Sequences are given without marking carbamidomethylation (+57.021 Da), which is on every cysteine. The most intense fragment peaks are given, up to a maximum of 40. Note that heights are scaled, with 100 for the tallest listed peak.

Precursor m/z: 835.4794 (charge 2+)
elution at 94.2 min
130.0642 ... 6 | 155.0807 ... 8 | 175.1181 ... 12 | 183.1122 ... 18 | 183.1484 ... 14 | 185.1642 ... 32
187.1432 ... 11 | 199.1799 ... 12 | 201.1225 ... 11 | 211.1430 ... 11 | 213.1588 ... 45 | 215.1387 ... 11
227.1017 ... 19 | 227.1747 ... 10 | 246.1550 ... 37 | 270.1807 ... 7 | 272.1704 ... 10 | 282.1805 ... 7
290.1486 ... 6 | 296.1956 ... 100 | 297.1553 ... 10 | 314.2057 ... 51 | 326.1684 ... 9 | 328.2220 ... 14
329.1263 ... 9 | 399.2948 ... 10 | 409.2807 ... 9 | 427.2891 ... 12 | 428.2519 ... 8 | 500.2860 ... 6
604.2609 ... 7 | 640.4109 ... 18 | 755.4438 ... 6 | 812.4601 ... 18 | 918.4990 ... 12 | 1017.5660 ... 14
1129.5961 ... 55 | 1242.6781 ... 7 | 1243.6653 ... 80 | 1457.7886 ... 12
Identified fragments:
175.1181 y1
272.1704 y2
640.4109 y6
755.4438 y7
918.4990 y8
1017.5660 y9
1243.6653 y11
1457.7886 y13
213.1588 b2
314.2057 b3
427.2891 b4
500.2860 y9-H2O^2+
296.1956 b3-H2O
409.2807 b4-H2O
185.1642 a2
399.2948 a4
183.1122 int(VT-H2O)
183.1484 int(LP-CO)
187.1432 int(TL-CO)
201.1225 int(VT)
211.1430 int(LP)
215.1387 int(TL)
227.1017 int(PE)
270.1807 int(IVG)
326.1684 int(PEV)
604.2609 int(PEVYD)
Proposed sequence: IVTLPEVYDIVGVPR [99%]
Chemical formula: C78H128N18O22 | Precursor error: -0.5 ppm | Share of listed intensity explained: 72% | Cleavages seen: 9 of 14 | Protein match: Phosphoenolpyruvate mutase (pepM, A0A0K2G853) | Protein's organism: Nitrospira moscoviensis | Neutral mass: 1668.944 Da | Residues the ladder does not order: I1-V2, P5-E6, I10-V13

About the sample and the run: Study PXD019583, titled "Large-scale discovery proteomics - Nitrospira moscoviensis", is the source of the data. Sample organism: Nitrospira moscoviensis. Conditions of this sample: run type: fraction series; strain: M-1; genome: NZ_CP011801.1; material: cells; medium: NOB mineral salts medium with nitrite; setting: membrane bioreactor, steady state; extract: soluble protein fraction, high pH reversed-phase fractionated; fraction: high pH fraction 7. For digestion, trypsin was used. Analysis was carried out on Q Exactive.